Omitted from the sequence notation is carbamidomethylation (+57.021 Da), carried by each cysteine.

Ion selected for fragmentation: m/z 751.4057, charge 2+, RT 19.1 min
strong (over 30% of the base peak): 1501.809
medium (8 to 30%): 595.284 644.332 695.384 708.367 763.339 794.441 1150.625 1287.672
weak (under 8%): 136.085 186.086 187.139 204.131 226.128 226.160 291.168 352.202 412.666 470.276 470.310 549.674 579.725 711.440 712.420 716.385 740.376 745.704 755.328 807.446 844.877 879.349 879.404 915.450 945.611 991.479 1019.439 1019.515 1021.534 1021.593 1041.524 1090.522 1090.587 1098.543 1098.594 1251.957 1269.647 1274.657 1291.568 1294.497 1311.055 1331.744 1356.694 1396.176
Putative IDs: {"TLHENIVGYAISGK": 0.99}
PTMs: none
Elemental formula: C67H108N18O21
Mass error: +2.1 ppm
Share of listed intensity explained: 57%
Cleavages seen: 8 of 13
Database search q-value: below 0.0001
Fragment annotation: 204.131 is y2, 291.168 is y3, 352.202 is b3, 595.284 is b5, 644.332 is y12²⁺, 695.384 is y7, 708.367 is b6, 794.441 is y8, 807.446 is b7, 1098.543 is b10, 1150.625 is y11, 1269.647 is y12-H2O, 1287.672 is y12, 1501.809 is prec

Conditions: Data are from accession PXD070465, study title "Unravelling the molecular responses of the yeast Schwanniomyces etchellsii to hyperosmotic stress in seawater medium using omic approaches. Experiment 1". Sample conditions: organism: Schwanniomyces etchellsii; strain: CECT 11406; material: yeast cells. The digestion used trypsin. Acquisition was done on TripleTOF 6600+.